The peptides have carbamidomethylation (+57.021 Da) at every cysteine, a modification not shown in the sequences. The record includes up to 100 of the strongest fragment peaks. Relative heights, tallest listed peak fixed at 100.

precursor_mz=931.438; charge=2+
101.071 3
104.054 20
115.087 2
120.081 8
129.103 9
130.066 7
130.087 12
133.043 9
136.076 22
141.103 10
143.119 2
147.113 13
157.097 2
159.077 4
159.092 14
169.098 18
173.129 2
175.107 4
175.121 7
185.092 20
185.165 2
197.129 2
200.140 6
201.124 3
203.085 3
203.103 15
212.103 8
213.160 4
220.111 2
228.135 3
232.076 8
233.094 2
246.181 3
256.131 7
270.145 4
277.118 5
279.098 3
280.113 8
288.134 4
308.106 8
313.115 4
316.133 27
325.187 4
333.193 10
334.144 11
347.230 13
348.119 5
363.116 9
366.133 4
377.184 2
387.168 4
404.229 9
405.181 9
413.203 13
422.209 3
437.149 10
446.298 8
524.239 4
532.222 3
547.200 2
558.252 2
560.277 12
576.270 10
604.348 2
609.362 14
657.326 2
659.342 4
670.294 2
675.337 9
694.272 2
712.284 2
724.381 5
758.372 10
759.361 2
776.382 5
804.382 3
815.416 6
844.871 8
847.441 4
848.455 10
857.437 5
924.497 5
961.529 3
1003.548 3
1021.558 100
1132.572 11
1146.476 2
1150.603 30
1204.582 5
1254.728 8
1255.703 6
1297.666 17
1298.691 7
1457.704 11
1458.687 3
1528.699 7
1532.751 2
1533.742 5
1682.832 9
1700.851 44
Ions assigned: y1 = 147.113; y2 = 246.181; y3 = 347.230; y4 = 446.298; y5 = 609.362; y8 = 924.497; y9 = 1021.558; y10 = 1150.603; y11 = 1297.666; y12 = 1457.704; b2 = 203.103; b3 = 334.144; b4 = 405.181; b6 = 712.284; y1-H2O = 129.103; y1-NH3 = 130.087; y9-H2O = 1003.548; b2-H2O = 185.092; b3-H2O = 316.133; b4-H2O = 387.168; b5-H2O = 547.200; b6-H2O = 694.272; a2 = 175.107; a4 = 377.184; internal SL-CO = 173.129; internal SL = 201.124; internal MA = 203.085; internal AC = 232.076; internal TM = 233.094; internal FE = 277.118; internal DY = 279.098; internal CF-CO = 280.113; internal CF = 308.106; internal MAC = 363.116; internal PSLD = 413.203; internal CFE = 437.149; internal PSLDY = 576.270; internal PSLDYV = 675.337; Imm-M = 104.054; Imm-F = 120.081; Imm-C(cam) = 133.043; Imm-Y = 136.076
Putative peptide: TTMACFEPSLDYVTVK
Conf.: 99%
Modifications: only the fixed ones
Calculated monoisotopic mass: 1860.8638 Da
Share of listed intensity explained: 58%
Bond coverage: 12 of 15
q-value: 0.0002
Protein: Carbamoyl phosphate synthase arginine-specific large chain (Tb05.6E7.720, Q57U86)
Location: 704-719
Species: Trypanosoma brucei
Order taken from the database: S9-D11

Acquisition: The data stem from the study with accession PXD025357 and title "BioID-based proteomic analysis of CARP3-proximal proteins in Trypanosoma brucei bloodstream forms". This sample is of Trypanosoma brucei origin. Proteolytic enzyme: trypsin. The instrument used was Q Exactive. The peak lists were processed by MaxQuant, which moves fragments of known charge to their 1+ m/z.